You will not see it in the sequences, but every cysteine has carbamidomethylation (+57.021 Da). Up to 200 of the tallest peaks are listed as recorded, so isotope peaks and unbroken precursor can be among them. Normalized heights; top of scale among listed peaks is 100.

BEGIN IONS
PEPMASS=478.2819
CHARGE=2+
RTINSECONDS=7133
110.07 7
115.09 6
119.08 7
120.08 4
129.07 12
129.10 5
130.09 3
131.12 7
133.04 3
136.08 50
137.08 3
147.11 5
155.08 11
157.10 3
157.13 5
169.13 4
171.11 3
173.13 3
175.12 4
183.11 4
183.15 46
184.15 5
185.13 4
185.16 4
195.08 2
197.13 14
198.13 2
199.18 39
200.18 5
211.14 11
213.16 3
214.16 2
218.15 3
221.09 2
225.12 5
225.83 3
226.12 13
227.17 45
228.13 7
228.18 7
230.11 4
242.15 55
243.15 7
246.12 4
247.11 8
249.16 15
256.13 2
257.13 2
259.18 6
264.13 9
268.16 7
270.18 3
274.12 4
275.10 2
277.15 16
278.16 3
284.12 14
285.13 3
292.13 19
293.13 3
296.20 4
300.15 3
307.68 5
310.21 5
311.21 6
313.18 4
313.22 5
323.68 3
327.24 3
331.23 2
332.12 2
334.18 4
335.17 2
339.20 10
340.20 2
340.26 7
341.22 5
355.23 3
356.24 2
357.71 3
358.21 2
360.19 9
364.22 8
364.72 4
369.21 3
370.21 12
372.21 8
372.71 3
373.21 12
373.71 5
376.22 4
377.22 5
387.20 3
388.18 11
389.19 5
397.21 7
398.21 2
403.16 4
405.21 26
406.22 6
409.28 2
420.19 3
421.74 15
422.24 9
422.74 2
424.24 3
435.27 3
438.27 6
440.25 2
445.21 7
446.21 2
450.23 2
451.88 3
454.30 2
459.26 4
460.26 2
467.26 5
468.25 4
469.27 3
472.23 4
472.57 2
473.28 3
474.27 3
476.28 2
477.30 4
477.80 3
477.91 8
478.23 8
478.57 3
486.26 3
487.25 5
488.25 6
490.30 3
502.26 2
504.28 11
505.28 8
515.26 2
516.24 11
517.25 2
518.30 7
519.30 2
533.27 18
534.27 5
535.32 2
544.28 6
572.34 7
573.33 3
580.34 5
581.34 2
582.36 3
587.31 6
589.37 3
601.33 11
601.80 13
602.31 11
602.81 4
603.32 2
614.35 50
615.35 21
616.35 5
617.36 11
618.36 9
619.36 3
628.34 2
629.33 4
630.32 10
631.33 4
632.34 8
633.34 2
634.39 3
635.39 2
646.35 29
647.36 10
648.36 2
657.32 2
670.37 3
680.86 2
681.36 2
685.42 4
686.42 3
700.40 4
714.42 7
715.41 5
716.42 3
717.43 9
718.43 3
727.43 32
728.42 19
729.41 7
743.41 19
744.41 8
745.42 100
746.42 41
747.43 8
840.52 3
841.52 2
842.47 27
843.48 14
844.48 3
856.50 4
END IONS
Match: LQVLPFE[Dehydrated]K
Confidence in the match: very low, 35%
Lower-ranked matches: none
Observed mass: 954.549 Da
Assigned peaks: 120.08 is Imm-F | 129.10 is y1-H2O | 130.09 is y1-NH3 | 147.11 is y1 | 214.16 is a2 | 225.12 is b2-NH3 | 242.15 is b2 | 243.15 is b2 isotope | 313.22 is a3 | 341.22 is b3 | 357.71 is y6++ | 358.21 is y6++ isotope | 387.20 is y3-H2O | 388.18 is y3-NH3 | 389.19 is y3-NH3 isotope | 405.21 is y3 | 406.22 is y3 isotope | 421.74 is y7++ | 422.24 is y7++ isotope | 422.74 is y7++ 2nd isotope | 454.30 is b4 | 714.42 is y6 | 842.47 is y7 | 843.48 is y7 isotope | 844.48 is y7 2nd isotope

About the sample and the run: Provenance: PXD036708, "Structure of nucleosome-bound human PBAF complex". Species sampled: Homo sapiens. Recorded for this sample: strain: Expi293F; material: purified recombinant PBAF complex bound to acetylated nucleosome; treatment: DSS cross-linking with ADP-BeF3. For digestion, trypsin was used. Setup: Q Exactive, HCD.